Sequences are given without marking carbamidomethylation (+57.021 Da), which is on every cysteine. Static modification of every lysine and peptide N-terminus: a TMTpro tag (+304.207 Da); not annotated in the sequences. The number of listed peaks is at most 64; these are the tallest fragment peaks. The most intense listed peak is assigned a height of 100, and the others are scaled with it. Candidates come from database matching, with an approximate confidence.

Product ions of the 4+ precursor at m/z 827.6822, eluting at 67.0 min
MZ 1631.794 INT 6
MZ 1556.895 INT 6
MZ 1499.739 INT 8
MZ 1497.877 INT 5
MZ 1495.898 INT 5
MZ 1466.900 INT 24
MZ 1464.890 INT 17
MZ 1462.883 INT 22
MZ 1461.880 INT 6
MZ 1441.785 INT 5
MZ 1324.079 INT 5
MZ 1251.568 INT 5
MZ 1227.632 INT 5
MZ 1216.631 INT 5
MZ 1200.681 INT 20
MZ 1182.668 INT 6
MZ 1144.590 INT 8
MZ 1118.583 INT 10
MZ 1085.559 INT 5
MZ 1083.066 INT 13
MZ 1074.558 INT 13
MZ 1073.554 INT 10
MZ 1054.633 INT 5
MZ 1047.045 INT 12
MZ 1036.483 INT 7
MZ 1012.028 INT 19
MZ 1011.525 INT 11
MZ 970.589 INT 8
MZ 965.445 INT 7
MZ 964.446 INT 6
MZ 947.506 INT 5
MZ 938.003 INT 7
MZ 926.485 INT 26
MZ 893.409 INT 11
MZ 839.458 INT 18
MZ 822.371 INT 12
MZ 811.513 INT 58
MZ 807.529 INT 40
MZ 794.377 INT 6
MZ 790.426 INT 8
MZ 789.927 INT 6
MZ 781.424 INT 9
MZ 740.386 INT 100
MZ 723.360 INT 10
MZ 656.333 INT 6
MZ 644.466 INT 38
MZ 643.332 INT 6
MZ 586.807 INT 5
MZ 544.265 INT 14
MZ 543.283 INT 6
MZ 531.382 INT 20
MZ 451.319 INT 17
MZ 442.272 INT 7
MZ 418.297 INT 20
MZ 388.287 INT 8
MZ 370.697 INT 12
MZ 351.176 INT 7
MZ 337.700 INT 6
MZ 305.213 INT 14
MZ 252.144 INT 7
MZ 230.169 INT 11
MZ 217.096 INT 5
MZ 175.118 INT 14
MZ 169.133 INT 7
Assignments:
- y1, 175.118
- y4, 544.265
- y5, 643.332
- y6, 740.386
- y6(2+), 370.697
- y7, 839.458
- y8, 926.485
- y9, 1073.554
- y10, 1144.590
- b1, 418.297
- b2, 531.382
- b3, 644.466
- b4, 807.529
- b5, 970.589
- b7, 1200.681
- b10, 1441.785
- b11(2+), 789.927
- b15(2+), 1011.525
- b16(2+), 1047.045
- y6-NH3, 723.360
- b7-H2O, 1182.668
- b14-H2O(2+), 938.003
- intact tag, 305.213
- b11(2+) M+1, 790.426
- b15(2+) M+1, 1012.028
- y9 M+1, 1074.558
Best hit: IILYYTEPGSHVSQEAAAFSVPVMTHR
Confidence: 99%
Chemical formula: C144[13C]7H232N36[15N]2O43S
Calculated mass: 3306.7032 Da
Backbone bonds with an ion: 18 of 26
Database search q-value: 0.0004
From protein: Collagen alpha-1(XV) chain (COL15A1, P39059)
Protein's organism: Homo sapiens
Precursor neutral mass: 3306.700 Da

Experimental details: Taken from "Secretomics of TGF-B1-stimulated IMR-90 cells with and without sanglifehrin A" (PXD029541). The sample was taken from Homo sapiens. Recorded for this sample: strain: IMR-90; material: lung fibroblast culture supernatant (secretome); method: TMT multiplexed, Orbitrap Fusion Lumos; extract: tryptic peptides. Proteins were proteolysed with trypsin.